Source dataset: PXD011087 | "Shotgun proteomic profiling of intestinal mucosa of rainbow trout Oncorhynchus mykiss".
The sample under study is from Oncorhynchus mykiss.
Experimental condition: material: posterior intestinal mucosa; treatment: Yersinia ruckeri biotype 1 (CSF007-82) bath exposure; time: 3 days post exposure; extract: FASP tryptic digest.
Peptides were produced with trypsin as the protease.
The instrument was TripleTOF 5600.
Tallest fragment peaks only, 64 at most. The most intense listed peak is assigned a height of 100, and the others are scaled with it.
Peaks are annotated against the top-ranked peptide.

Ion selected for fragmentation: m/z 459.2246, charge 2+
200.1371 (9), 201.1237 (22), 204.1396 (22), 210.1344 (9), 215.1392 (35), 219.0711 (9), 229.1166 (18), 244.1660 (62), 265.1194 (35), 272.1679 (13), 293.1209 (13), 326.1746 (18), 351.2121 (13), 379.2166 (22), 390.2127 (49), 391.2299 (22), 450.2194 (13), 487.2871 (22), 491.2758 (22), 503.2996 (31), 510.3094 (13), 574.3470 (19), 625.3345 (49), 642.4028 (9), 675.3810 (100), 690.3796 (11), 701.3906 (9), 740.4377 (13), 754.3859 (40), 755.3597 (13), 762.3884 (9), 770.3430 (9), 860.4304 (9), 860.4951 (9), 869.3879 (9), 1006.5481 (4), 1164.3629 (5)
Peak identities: y2+ = 244.1660; a2+ = 265.1194; y3+ = 391.2299; prec-H2O++ = 450.2194; y5+ = 625.3345; y6+ = 754.3859
Shortlist:
#1 YESFFPK, probability 95%
Calculated mass: 916.4331 Da | Precursor mass error: +1.7 ppm | Matched intensity: 28% | Bonds covered: 4 of 6